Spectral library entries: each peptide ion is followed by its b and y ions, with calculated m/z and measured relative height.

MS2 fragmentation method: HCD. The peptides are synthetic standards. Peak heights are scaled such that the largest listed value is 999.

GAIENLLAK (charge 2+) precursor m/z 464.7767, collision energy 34
(687.404,999) = y6+
(558.361,420) = y5+
(218.150,330) = y2+
(800.488,270) = y7+
(331.234,240) = y3+
(129.066,190) = b2+
(147.113,150) = y1+
(444.318,110) = y4+
(242.150,80) = b3+
(400.747,60) = y7++
(485.235,10) = b5+
(598.320,10) = b6+

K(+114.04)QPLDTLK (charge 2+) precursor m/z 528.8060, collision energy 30
(686.408,999) = y6+
(371.204,210) = b2+
(147.113,100) = y1+
(361.245,80) = y3+
(476.271,50) = y4+
(814.467,40) = y7+
(696.367,30) = b5+
(260.197,20) = y2+
(589.356,20) = y5+
(910.499,20) = b7+

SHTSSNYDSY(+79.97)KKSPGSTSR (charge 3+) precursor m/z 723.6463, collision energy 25
(972.920,999) = y17++
(225.098,909) = b2+
(691.337,400) = y7+
(922.397,400) = y16++
(604.305,250) = y6+
(326.146,200) = b3+
(739.801,200) = b12++
(639.298,190) = y11++
(783.317,150) = b13++
(878.881,100) = y15++
(819.432,90) = y8+
(892.343,90) = b8+
(835.365,60) = y14++
(778.343,30) = y13++
(1222.405,30) = b10+
(410.220,20) = y8++

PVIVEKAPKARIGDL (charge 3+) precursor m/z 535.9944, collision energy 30
(705.427,999) = y13++
(197.128,400) = b2+
(648.885,320) = y12++
(754.962,320) = y14++
(869.520,230) = y8+
(435.264,160) = y8++
(534.830,120) = y10++
(599.351,120) = y11++
(132.102,90) = y1+
(310.213,90) = b3+
(940.557,80) = y9+
(470.782,60) = y9++
(644.373,50) = y6+
(369.231,30) = b7++
(409.281,30) = b4+
(538.324,30) = b5+
(737.456,30) = b7+
(772.468,30) = y7+
(1197.695,20) = y11+
(573.336,10) = y5+
(666.419,10) = b6+
(1068.652,10) = y10+

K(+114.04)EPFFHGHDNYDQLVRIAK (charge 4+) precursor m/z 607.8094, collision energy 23
(686.350,999) = y17+++
(372.188,180) = b2+
(801.342,110) = b12++
(761.375,100) = b18+++
(764.897,100) = y13++
(147.113,60) = y1+
(414.277,50) = y7++
(450.722,50) = b6++
(510.267,50) = y13+++
(577.250,50) = b13+++
(586.404,50) = y5+
(729.364,50) = y18+++
(736.386,50) = y12++
(865.371,50) = b13++
(534.564,40) = b12+++
(604.976,40) = y15+++
(667.857,40) = y11++
(700.001,40) = b16+++
(737.696,40) = b17+++
(763.377,40) = b5+
(699.488,30) = y6+
(833.426,30) = y14++
(906.961,30) = y15++
(1029.021,30) = y17++
(491.260,20) = y12+++
(555.953,20) = y14+++
(614.945,20) = b14+++

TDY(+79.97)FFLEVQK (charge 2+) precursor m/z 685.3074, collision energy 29
(460.112,999) = b3+
(763.435,959) = y6+
(1153.533,899) = y8+
(910.503,849) = y7+
(616.366,769) = y5+
(503.282,619) = y4+
(217.082,559) = b2+
(374.240,460) = y3+
(607.180,390) = b4+
(147.113,320) = y1+
(275.171,310) = y2+
(754.248,180) = b5+
(1268.560,180) = y9+
(996.375,170) = b7+
(867.332,100) = b6+
(634.784,90) = y9++
(1095.443,60) = b8+
(1223.502,20) = b9+

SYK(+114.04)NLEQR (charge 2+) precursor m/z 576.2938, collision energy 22
(451.246,999) = y6++
(659.347,689) = y5+
(493.241,509) = b3+
(901.485,490) = y6+
(303.178,260) = y2+
(432.220,260) = y3+
(251.103,200) = b2+
(532.778,200) = y7++
(545.304,200) = y4+
(720.367,170) = b5+
(175.119,160) = y1+
(849.410,150) = b6+
(977.469,90) = b7+
(607.283,70) = b4+

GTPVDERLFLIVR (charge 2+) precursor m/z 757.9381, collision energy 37
(523.329,999) = y8++
(175.119,490) = y1+
(458.808,210) = y7++
(760.508,180) = y6+
(678.904,170) = y11++
(647.424,130) = y5+
(670.882,100) = b12++
(1128.605,100) = b10+
(1241.689,100) = b11+
(1340.757,90) = b12+
(274.187,70) = y2+
(387.271,60) = y3+
(500.355,60) = y4+
(1015.521,50) = b9+
(159.076,40) = b2+
(580.843,40) = y9++
(755.368,40) = b7+
(256.129,10) = b3+

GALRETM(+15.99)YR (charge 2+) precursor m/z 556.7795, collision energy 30
(175.119,999) = y1+
(775.377,579) = b7+
(715.308,470) = y5+
(527.294,320) = b5+
(938.440,300) = b8+
(586.265,290) = y4+
(398.251,270) = b4+
(338.182,230) = y2+
(628.341,230) = b6+
(129.066,140) = b2+
(242.150,70) = b3+
(492.750,60) = y7++

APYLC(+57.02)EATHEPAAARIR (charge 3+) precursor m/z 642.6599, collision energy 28
(741.368,999) = y13++
(879.441,799) = y15++
(797.910,739) = y14++
(661.352,250) = y12++
(332.160,230) = b3+
(377.738,230) = y7++
(169.097,210) = b2+
(596.831,210) = y11++
(754.468,140) = y7+
(561.312,100) = y10++
(445.245,80) = b4+
(927.968,70) = y16++
(175.119,60) = y1+
(510.789,60) = y9++
(442.259,40) = y8++
(1172.504,40) = b10+
(586.756,30) = b10++
(605.275,30) = b5+
(586.378,20) = y5+
(734.318,20) = b6+
(883.511,20) = y8+
(876.430,10) = b16++
(906.403,10) = b8+

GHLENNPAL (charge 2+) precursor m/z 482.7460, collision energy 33
(665.300,999) = b6+
(551.257,120) = b5+
(333.154,100) = b6++
(195.088,80) = b2+
(308.172,80) = b3+
(300.192,70) = y3+
(437.214,60) = b4+
(132.102,50) = y1+
(381.680,20) = b7++
(833.390,20) = b8+
(203.139,10) = y2+

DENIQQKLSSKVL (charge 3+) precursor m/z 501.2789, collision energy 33
(245.077,999) = b2+
(359.120,450) = b3+
(629.380,400) = y11++
(231.170,350) = y2+
(132.102,340) = y1+
(533.329,320) = y5+
(572.358,230) = y10++
(515.816,190) = y9++
(387.758,150) = y7++
(646.413,130) = y6+
(446.297,120) = y4+
(359.265,110) = y3+
(472.204,110) = b4+
(451.787,80) = y8++
(774.508,80) = y7+
(902.567,60) = y8+
(1030.625,60) = y9+
(728.321,30) = b6+
(600.262,20) = b5+
(693.901,20) = y12++
(485.254,10) = b8++

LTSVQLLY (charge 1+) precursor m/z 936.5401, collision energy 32
(529.298,999) = b5+
(642.382,662) = b6+
(401.239,367) = b4+
(215.139,347) = b2+
(302.171,214) = b3+
(295.165,184) = y2+
(755.466,133) = b7+
(536.308,122) = y4+
(182.081,102) = y1+
(408.249,31) = y3+

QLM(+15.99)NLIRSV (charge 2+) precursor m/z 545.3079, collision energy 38
(701.430,999) = y6+
(474.303,948) = y4+
(361.219,658) = y3+
(587.388,455) = y5+
(848.466,253) = y7+
(486.768,152) = b8++
(205.118,114) = y2+
(242.150,89) = b2+
(961.550,51) = y8+
(118.086,38) = y1+
(389.185,25) = b3+
(972.530,25) = b8+